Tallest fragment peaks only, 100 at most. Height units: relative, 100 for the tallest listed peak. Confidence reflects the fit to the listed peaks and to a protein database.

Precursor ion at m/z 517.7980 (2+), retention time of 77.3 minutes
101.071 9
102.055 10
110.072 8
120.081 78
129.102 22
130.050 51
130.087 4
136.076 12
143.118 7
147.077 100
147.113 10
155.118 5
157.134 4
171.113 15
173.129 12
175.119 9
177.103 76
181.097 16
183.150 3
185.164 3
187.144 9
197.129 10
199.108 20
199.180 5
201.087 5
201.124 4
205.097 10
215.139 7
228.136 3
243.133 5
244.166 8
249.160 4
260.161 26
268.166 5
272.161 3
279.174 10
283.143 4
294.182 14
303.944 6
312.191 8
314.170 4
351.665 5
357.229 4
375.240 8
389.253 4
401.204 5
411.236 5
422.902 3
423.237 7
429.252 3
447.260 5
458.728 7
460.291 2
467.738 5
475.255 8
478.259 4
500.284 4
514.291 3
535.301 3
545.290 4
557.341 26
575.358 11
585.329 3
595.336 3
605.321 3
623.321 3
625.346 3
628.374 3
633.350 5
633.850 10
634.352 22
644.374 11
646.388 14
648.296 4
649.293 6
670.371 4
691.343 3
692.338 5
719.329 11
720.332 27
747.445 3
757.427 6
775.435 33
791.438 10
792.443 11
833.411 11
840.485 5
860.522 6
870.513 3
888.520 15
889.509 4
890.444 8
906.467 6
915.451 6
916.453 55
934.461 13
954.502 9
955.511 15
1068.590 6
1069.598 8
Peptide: KFVSLAELQ
Assignment confidence: 0.98
Molecular formula: C48H79N11O14 | Calculated monoisotopic mass: 1033.5808 Da | Mass error: +0.6 ppm | Explained intensity: 39% | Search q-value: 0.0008 | Protein: Epoxide hydrolase 1 (Ephx1, Q9D379) | Neutral mass: 1033.581 Da
Peak annotations:
* 101.071 = immonium Q
* 102.055 = immonium E
* 120.081 = immonium F
* 130.050 = y(1)-NH3
* 147.077 = y(1)
* 243.133 = y(2)-NH3
* 260.161 = y(2)
* 272.161 = int. SLA
* 279.174 = b(5)-H2O^2
* 314.170 = int. LAE
* 357.229 = b(3)-H2O
* 375.240 = b(3)
* 401.204 = int. SLAE
* 447.260 = int. FVSL
* 557.341 = b(5)-H2O
* 575.358 = b(5)
* 646.388 = b(6)
* 747.445 = a(7)
* 757.427 = b(7)-H2O
* 775.435 = b(7)
* 860.522 = a(8)
* 870.513 = b(8)-H2O
* 888.520 = b(8)

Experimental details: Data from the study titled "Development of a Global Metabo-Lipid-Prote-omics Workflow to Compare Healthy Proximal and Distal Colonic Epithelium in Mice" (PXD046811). Organism(s): Mus musculus. Conditions of this sample: genotype: wild type; health: healthy. Digest: trypsin. Instrument used: Q Exactive HF-X. Fragmentation used: HCD.